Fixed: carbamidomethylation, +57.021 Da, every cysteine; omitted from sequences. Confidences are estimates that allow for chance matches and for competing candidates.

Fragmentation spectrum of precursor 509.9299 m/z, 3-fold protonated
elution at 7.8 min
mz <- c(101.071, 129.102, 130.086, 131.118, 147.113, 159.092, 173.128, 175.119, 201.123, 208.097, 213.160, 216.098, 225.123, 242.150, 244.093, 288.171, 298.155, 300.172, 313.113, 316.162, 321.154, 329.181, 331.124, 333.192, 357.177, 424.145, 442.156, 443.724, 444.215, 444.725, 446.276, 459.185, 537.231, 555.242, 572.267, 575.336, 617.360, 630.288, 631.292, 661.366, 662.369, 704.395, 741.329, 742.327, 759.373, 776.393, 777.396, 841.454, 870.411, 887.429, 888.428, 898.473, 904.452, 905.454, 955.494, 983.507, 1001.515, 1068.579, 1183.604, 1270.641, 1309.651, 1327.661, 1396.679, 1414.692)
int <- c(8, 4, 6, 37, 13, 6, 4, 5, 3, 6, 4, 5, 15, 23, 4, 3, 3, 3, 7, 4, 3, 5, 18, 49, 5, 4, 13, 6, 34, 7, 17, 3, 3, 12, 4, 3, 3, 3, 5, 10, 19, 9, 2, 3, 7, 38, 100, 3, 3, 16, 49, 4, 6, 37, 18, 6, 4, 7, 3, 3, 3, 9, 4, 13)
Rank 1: LSGSDLGGHSSLLER (90%)
Monoisotopic mass: 1526.7689 Da | Mass error: -0.7 ppm | Bond coverage: 11 of 14 | Precursor neutral mass: 1526.768 Da
Fragment matches:
173.128  a2
175.119  y1
201.123  b2
617.360  y5
704.395  y6
841.454  y7
898.473  y8
955.494  y9
1068.579  y10
1183.604  y11
1270.641  y12
1309.651  y13-18
1327.661  y13
1396.679  y14-18
1414.692  y14

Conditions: Enzyme: trypsin. Measurements were performed with Orbitrap Fusion Lumos as the instrument.